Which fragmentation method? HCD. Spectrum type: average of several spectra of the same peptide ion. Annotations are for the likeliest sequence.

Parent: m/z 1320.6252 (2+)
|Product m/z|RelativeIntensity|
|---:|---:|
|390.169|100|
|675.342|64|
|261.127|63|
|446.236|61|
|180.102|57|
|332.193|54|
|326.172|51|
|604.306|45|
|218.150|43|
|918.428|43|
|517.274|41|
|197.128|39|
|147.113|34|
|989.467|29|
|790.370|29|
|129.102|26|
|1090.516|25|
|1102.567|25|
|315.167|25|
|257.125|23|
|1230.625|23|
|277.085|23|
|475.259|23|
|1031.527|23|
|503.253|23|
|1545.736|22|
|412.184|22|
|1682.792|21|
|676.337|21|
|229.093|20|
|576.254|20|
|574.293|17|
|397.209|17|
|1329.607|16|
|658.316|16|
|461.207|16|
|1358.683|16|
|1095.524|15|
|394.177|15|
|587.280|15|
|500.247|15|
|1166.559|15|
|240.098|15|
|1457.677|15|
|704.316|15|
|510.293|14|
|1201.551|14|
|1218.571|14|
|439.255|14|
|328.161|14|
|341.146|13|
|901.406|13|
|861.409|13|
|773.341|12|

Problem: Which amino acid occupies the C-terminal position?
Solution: It is lysine (K).

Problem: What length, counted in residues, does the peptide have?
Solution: The peptide is 25 residues long.

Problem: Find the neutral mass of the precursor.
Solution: Evaluating 2 × (m/z − 1.00728) gives 2639.236 Da.

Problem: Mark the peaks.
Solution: y1-H2O 129.10, y1 147.11, b2-CH4SO 197.13, y2 218.15, int. NN 229.09, int. QQ 257.13, b2 261.13, int. M[Oxidation]E 277.09, y3-NH3 315.17, b3-CH4SO 326.17, int. AQQ 328.16, y3 332.19, b3 390.17, int. QQH 394.18, b4-CH4SO 439.26, y4 446.24, int. M[Oxidation]EIA 461.21, a4 475.26, y5-NH3 500.25, b4 503.25, b5-CH4SO 510.29, y5 517.27, b5 574.29, y6-NH3 587.28, y6 604.31, y7-NH3 658.32, y7 675.34, y7 isotope 676.34, y8 790.37, y9 861.41, y10-NH3 901.41, y10 918.43, y11 989.47, b9-CH4SO 1031.53, y12 1090.52, b9 1095.52, b10-CH4SO 1102.57, b10 1166.56, y13-NH3 1201.55, y13 1218.57, b11-CH4SO 1230.63, y14-NH3 1329.61, b12-CH4SO 1358.68, y16 1545.74, y17 1682.79

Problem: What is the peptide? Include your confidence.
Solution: LM[Oxidation]EIAQQQHAQQQTAGADASANNAK
Estimated probability: 99%

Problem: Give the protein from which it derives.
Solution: Chaperone protein DnaK (dnaK, P0A6Y8), residues 598 to 622.